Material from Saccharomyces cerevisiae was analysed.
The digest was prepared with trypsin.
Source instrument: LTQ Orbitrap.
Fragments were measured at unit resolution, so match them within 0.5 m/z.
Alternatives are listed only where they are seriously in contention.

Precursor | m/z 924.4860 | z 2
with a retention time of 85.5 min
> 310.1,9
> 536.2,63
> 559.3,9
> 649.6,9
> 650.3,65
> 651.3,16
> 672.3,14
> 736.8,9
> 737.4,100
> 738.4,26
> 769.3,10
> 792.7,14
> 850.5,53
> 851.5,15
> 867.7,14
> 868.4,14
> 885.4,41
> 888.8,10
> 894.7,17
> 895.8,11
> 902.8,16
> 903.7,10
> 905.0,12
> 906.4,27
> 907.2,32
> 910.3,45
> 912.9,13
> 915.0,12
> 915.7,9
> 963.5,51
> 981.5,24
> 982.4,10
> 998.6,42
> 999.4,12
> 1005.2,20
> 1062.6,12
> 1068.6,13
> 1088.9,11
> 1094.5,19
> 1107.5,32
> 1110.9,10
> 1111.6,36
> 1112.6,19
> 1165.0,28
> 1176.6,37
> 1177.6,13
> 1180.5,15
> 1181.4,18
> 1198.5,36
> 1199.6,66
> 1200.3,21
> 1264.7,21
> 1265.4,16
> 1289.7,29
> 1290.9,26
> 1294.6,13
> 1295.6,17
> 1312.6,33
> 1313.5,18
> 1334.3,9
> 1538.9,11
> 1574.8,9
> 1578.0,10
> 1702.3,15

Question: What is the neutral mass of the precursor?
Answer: (m/z − 1.00728) × 2 = 1846.957 Da.

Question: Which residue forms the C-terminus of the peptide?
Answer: K, lysine.

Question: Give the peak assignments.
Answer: 310.1 = y2 | 536.2 = y4 | 650.3 = y5 | 737.4 = y6 | 850.5 = y7 | 963.5 = y8 | 1062.6 = y9 | 1176.6 = y10 | 1289.7 = y11 | 1574.8 = y14 | 559.3 = b5 | 672.3 = b6 | 885.4 = b8 | 998.6 = b9 | 1111.6 = b10 | 1198.5 = b11 | 1312.6 = b12 | 1538.9 = b14 | 769.3 = b7-NH3 | 868.4 = b8-NH3 | 981.5 = b9-NH3 | 1094.5 = b10-NH3 | 1294.6 = b12-H2O | 1295.6 = b12-NH3 | 915.7 = p-H2O²⁺ | 651.3 = y5 13C | 738.4 = y6 13C | 851.5 = y7 13C | 982.4 = b9-NH3 13C | 999.4 = b9 13C | 1112.6 = b10 13C | 1177.6 = y10 13C | 1313.5 = b12 13C

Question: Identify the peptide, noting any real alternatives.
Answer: IC[+57.0215]DAVLNVLLSNPEYK
Posterior probability: 99%
Alternatives: nothing close

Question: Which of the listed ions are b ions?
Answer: b5, b6, b8, b9, b10, b11, b12 and b14.

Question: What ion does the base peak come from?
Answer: Peak m/z 737.4 -> y6: the last 6 residues (SNPEYK), charge 1+.

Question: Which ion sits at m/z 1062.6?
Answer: The signal at m/z 1062.6 corresponds to y9, namely the last 9 residues (VLLSNPEYK), charge 1+.